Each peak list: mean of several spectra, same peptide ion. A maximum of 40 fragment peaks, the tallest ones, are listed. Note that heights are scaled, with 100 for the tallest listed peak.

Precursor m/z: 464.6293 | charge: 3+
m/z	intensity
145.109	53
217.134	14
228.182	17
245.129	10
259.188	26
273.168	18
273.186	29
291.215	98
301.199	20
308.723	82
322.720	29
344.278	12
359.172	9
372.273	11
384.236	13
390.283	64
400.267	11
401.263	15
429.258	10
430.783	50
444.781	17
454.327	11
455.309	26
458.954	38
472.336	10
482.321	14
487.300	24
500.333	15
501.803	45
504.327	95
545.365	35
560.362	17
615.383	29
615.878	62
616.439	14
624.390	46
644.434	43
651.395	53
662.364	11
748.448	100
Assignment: [+144.1021]-QK[+144.1021]VPFNVK[+144.1021] (very strong, 99%)
Explained intensity: 63%
Cleavages seen: 7 of 7
Order not shown by the fragments: none
Peak annotations: 145.109 is whole tag | 217.134 is int. PF-28 | 245.129 is int. PF | 273.168 is b1 | 273.186 is b2^2+ | 291.215 is y1 | 322.720 is b3^2+ | 359.172 is int. PFN | 372.273 is y2-18 | 390.283 is y2 | 444.781 is b5^2+ | 458.954 is prec-17^3+ | 487.300 is y3-17 | 501.803 is b6^2+ | 504.327 is y3 | 545.365 is b2 | 560.362 is y7^2+ | 616.439 is a3 | 644.434 is b3 | 651.395 is y4 | 748.448 is y5

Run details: The biological material was derived from Plasmodium falciparum. Fragmentation method: HCD.